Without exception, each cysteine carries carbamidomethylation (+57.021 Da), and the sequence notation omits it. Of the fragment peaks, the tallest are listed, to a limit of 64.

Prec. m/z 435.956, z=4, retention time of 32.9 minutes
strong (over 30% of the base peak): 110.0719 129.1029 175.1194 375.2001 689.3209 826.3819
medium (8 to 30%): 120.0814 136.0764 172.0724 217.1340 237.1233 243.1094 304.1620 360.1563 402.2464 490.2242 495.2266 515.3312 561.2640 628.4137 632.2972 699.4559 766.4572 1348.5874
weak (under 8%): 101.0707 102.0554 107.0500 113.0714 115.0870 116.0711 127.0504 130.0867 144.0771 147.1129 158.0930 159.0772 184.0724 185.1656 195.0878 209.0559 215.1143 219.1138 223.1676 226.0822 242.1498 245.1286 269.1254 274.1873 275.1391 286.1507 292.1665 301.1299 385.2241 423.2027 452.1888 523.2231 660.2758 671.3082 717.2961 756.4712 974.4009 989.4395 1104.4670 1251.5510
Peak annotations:
175.12 y(1)
304.16 y(2)
375.20 y(3)
490.22 y(4)
561.26 y(5)
632.30 y(6)
689.32 y(7)
826.38 y(8)
989.44 y(9)
495.23 y(9)^2+
1104.47 y(10)
1251.55 y(11)
1348.59 y(12)
158.09 y(1)-NH3
286.15 y(2)-H2O
671.31 y(7)-H2O
237.12 a(2)
195.09 int(HG)
217.13 int(PF-CO)
245.13 int(PF)
292.17 int(YK)
301.13 int(YH)
360.16 int(PFD)
523.22 int(PFDY)
660.28 int(PFDYH)
717.30 int(PFDYHG)
102.06 immonium E
110.07 immonium H
120.08 immonium F
136.08 immonium Y
Candidates:
1. TYKPFDYHGAADAER: 0.99
Mods: none | Elemental formula: C78H109N21O25 | Matched intensity: 57% | Protein: Pyruvate:ferredoxin (Flavodoxin) oxidoreductase (nifJ, A0AAE6IUL6)
Likely also present: NGALIQVR, 2+, precursor 435.76. Ions: b(2) 172.07, b(3) 243.11, y(2) 274.19, y(3) 402.25, y(4) 515.33, y(5) 628.41, y(6) 699.46, y(7) 756.47

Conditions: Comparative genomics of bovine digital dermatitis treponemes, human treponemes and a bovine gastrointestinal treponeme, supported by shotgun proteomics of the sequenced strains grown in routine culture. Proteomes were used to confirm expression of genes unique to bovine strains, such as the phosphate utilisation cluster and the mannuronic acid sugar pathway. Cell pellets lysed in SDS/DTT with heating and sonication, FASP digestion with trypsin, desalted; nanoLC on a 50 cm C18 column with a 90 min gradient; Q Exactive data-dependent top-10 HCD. Experimental condition: material: cell pellet. Proteolysis was carried out with trypsin. These spectra were measured on Q Exactive.